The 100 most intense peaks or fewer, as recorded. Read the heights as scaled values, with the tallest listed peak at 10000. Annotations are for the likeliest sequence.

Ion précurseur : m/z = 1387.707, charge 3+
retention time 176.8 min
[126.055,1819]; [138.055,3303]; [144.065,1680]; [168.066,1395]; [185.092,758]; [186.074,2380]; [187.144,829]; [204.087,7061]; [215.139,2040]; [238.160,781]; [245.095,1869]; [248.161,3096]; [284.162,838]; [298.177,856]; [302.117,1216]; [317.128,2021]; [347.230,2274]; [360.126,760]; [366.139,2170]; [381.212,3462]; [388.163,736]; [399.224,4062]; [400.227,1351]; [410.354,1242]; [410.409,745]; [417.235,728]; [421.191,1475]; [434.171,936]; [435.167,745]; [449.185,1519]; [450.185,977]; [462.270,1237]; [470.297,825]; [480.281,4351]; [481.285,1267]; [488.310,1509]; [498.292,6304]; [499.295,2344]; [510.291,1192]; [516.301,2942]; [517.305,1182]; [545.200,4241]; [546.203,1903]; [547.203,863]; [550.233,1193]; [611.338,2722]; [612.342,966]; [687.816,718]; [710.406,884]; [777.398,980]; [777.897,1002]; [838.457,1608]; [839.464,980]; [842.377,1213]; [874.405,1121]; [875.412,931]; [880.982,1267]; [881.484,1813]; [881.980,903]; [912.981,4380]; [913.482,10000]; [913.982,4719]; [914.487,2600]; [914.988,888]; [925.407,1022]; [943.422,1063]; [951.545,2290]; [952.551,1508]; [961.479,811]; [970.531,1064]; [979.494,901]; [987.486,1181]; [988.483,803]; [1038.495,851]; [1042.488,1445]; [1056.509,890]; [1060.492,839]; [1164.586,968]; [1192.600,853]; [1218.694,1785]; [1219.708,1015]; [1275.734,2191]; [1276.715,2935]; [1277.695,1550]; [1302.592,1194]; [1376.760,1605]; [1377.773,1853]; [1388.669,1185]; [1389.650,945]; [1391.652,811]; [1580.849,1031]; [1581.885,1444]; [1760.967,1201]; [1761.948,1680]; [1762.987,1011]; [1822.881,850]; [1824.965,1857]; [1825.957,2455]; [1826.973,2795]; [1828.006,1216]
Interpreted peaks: [(187.144, "a2"), (215.139, "b2"), (248.161, "y2"), (298.177, "b3-H2O"), (302.117, "int(PM[+15.9949]G)"), (347.230, "y3"), (399.224, "b4-H2O"), (400.227, "b4-H2O 13C"), (417.235, "b4"), (449.185, "int(PM[+15.9949]GF)"), (450.185, "int(PM[+15.9949]GF) 13C"), (488.310, "a5"), (498.292, "b5-H2O"), (499.295, "b5-H2O 13C"), (510.291, "y4"), (516.301, "b5"), (517.305, "b5 13C"), (550.233, "int(PM[+15.9949]GFT)"), (611.338, "y5"), (612.342, "y5 13C"), (710.406, "y6"), (838.457, "y7"), (839.464, "y7 13C"), (880.982, "y17-CH4SO²⁺"), (881.484, "y17-CH4SO²⁺ 13C"), (881.980, "y17-CH4SO²⁺ 13C2"), (912.981, "y17²⁺"), (951.545, "y8"), (952.551, "y8 13C"), (1218.694, "y11"), (1275.734, "y12"), (1376.760, "y13"), (1377.773, "y13 13C"), (1580.849, "y15"), (1824.965, "y17"), (1825.957, "y17 13C"), (1826.973, "y17 13C2")]
ID: TLTTVPDMGEPSLTLYTAM[+15.9949]GQIPM[+15.9949]GFTGPAVLQVTYVTK
Confidence: 0.50
Other candidates: TLTTVPDM[+15.9949]GEPSLTLYTAMGQIPM[+15.9949]GFTGPAVLQVTYVTK - 0.40
The fragments leave the site open.
Protein: Uncharacterized protein (DPMN_097920, A0A9D4LBC7); Location: 99-137; Measured neutral mass: 4160.099 Da

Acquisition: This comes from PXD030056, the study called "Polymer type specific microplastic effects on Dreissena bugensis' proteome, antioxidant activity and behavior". Source species: Dreissena rostriformis bugensis. Proteolysis: trypsin. MS used: Q Exactive HF-X.